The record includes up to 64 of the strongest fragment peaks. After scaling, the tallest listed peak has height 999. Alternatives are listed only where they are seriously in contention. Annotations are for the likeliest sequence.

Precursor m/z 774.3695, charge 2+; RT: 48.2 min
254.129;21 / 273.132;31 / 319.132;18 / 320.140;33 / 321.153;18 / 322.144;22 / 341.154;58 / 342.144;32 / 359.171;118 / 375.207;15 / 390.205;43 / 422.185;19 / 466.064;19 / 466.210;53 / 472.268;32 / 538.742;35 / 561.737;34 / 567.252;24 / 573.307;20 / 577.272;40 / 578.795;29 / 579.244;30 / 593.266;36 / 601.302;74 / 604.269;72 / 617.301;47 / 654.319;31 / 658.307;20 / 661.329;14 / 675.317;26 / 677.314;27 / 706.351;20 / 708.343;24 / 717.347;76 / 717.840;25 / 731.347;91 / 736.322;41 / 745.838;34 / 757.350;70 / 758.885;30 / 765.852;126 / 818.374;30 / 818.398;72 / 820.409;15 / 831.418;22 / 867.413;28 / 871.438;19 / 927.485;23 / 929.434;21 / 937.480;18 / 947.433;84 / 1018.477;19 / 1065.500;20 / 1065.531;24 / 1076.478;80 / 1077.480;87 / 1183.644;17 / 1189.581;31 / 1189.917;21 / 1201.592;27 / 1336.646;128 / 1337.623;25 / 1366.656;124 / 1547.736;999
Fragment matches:
- b3-H2O+, 341.154
- b3-NH3+, 342.144
- b3+, 359.171
- int(FIE), 390.205
- y3+, 466.210
- y8++, 538.742
- a5+, 573.307
- b5+, 601.302
- b11-NH3++, 675.317
- y11-H2O++, 708.343
- y11++, 717.347
- precursor-NH3++, 765.852
- y6+, 818.398
- y7-H2O+, 929.434
- y7+, 947.433
- b9-NH3+, 1065.500
- y8+, 1076.478
- y8+ M+1, 1077.480
- y9+, 1189.581
- y10+, 1336.646
- b11+, 1366.656
- precursor+, 1547.736
Candidate peptides: {"NPFIEESKHFHY": "99%"}
Mods: none
Elemental formula: C73H98N18O20
Precursor error: +2.6 ppm
Share of listed intensity explained: 65%
Precursor neutral mass: 1546.724 Da
Order not shown by the fragments: S7-H9, F10-H11

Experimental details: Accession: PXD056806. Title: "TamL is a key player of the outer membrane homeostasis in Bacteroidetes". Taxon: Flavobacterium johnsoniae. Sample conditions: medium: CYE medium. For digestion, trypsin was used. The mass spectrometer used for acquisition was timsTOF Pro.